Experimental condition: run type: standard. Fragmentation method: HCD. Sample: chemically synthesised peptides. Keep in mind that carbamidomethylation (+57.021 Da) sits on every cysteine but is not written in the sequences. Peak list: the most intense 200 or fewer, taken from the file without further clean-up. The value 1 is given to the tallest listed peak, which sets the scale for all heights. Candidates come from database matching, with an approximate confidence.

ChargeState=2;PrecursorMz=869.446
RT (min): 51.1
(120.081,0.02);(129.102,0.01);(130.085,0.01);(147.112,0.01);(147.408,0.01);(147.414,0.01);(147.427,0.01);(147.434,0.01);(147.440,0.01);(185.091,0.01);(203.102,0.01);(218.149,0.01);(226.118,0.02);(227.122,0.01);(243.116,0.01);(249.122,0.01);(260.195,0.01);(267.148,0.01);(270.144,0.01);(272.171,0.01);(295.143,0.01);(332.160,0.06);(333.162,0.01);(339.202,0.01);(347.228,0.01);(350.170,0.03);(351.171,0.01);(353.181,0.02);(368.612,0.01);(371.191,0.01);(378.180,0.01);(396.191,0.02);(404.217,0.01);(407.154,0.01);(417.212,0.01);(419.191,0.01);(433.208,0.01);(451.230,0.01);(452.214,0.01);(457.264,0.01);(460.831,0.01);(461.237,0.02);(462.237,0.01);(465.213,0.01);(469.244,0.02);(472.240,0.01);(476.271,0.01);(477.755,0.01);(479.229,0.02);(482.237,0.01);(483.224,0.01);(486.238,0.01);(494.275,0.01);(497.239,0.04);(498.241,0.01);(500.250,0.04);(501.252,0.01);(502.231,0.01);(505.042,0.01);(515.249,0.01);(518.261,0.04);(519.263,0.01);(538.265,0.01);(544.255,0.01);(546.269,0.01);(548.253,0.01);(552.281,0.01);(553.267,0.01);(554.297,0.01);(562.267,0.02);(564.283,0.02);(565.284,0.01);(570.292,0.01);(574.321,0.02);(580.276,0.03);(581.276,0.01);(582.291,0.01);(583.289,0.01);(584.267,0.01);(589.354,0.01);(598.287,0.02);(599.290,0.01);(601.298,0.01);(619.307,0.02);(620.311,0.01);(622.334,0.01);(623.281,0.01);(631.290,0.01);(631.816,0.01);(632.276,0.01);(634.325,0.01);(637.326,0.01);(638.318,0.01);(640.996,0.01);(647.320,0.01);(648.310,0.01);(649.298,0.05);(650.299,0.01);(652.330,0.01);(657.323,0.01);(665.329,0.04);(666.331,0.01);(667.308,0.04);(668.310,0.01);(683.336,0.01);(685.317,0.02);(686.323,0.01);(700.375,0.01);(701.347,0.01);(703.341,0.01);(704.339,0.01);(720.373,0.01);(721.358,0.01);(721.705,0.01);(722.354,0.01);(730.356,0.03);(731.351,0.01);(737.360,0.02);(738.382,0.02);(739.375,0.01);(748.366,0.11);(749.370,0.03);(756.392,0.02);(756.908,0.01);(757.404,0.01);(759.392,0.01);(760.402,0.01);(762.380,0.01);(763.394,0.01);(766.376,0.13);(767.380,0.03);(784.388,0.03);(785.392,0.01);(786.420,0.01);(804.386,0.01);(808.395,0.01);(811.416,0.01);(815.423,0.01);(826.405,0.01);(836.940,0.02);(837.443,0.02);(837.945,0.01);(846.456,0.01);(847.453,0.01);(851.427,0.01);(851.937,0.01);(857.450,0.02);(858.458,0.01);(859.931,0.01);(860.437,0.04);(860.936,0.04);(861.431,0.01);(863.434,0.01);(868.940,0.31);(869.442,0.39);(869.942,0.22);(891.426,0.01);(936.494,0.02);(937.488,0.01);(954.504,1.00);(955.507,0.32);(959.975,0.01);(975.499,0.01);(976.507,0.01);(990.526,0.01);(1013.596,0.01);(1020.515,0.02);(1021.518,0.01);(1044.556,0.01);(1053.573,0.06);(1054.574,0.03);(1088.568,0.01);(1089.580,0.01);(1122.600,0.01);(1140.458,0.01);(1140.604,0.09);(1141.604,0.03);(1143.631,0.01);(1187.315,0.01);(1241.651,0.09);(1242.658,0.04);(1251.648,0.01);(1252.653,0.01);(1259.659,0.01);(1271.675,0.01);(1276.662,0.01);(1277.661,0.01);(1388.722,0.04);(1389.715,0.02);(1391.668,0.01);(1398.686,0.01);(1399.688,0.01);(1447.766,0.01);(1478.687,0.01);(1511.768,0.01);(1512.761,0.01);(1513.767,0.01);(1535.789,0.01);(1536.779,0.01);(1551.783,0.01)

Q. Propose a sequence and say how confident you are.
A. TTFFTSVPPWIQDAK
Estimated probability: 99%

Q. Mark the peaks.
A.
  120.08 immonium F
  129.10 y1-H2O
  130.09 y1-NH3
  147.11 y1
  185.09 b2-H2O
  203.10 b2
  218.15 y2
  249.12 internal-TF
  267.15 internal-FF-CO
  295.14 internal-FF
  332.16 b3-H2O
  333.16 b3-H2O+i
  350.17 b3
  351.17 b3+i
  378.18 internal-TFF-H2O
  396.19 internal-TFF
  461.24 y4
  462.24 y4+i
  469.24 y8-NH3^2
  477.76 y8^2
  479.23 b4-H2O
  483.22 internal-FFTS
  494.28 internal-PPWI
  497.24 b4
  498.24 b4+i
  570.29 a5
  574.32 y5
  580.28 b5-H2O
  581.28 b5-H2O+i
  598.29 b5
  599.29 b5+i
  622.33 internal-PPWIQ
  657.32 a6
  667.31 b6-H2O
  668.31 b6-H2O+i
  685.32 b6
  686.32 b6+i
  737.36 internal-PPWIQD
  756.39 a7
  759.39 y13-H2O^2
  766.38 b7-H2O
  767.38 b7-H2O+i
  784.39 b7
  785.39 b7+i
  857.45 y7
  858.46 y7+i
  860.44 parent-H2O^2
  860.94 parent-H2O^2+i
  861.43 parent-H2O^2+2i
  863.43 b8-H2O
  869.44 parent^2
  869.94 parent^2+i
  936.49 y8-H2O
  954.50 y8
  955.51 y8+i
  1053.57 y9
  1054.57 y9+i
  1122.60 y10-H2O
  1140.60 y10
  1141.60 y10+i
  1241.65 y11
  1242.66 y11+i
  1277.66 b11
  1388.72 y12
  1389.72 y12+i
  1535.79 y13
  1536.78 y13+i

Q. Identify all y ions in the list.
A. y1, y2, y4, y5, y7, y8, y9, y10, y11, y12 and y13.

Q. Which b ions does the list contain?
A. b2, b3, b4, b5, b6, b7 and b11.